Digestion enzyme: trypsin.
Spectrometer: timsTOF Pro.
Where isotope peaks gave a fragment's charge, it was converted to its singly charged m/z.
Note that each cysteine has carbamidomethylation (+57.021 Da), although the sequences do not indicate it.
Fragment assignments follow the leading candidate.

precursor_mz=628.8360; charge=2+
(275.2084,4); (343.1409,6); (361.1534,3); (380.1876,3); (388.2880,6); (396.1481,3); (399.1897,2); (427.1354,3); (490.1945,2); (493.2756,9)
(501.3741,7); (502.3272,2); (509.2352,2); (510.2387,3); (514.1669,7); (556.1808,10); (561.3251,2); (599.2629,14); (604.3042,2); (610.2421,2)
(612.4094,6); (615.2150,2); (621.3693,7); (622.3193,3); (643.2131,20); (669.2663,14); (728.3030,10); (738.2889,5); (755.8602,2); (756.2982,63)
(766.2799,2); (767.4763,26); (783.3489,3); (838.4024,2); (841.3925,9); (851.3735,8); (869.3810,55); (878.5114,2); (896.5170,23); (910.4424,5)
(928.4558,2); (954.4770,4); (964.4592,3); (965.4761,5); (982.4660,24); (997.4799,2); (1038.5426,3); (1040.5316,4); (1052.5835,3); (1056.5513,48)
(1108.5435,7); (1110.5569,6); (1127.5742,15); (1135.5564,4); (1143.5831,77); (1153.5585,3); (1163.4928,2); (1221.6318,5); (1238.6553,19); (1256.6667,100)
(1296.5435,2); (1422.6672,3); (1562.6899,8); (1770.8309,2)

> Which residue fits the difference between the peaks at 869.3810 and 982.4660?
They sit 113.0850 apart, and that matches leucine or isoleucine (L/I) (residue mass 113.0841).

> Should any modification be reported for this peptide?
No, none.

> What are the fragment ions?
mz,ion
275.2084,y(2)
388.2880,y(3)
493.2756,internal HLEI
501.3741,y(4)
514.1669,b(4)
612.4094,y(5)-18
728.3030,a(6)
738.2889,b(6)-18
756.2982,b(6)
851.3735,b(7)-18
869.3810,b(7)
964.4592,b(8)-18
982.4660,b(8)
1110.5569,b(9)
1256.6667,p

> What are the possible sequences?
CTDHLEILKK (99%)

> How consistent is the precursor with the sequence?
Theoretical m/z = 628.8370, thus error = -1.6 ppm.

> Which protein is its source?
Testis-expressed protein 15 (Tex15, F8VPN2), residues 2020 to 2029.

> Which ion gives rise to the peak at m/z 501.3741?
m/z 501.3741 = y(4); the last 4 residues (ILKK), charge 1+.

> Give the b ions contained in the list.
b4, b6, b7, b8 and b9.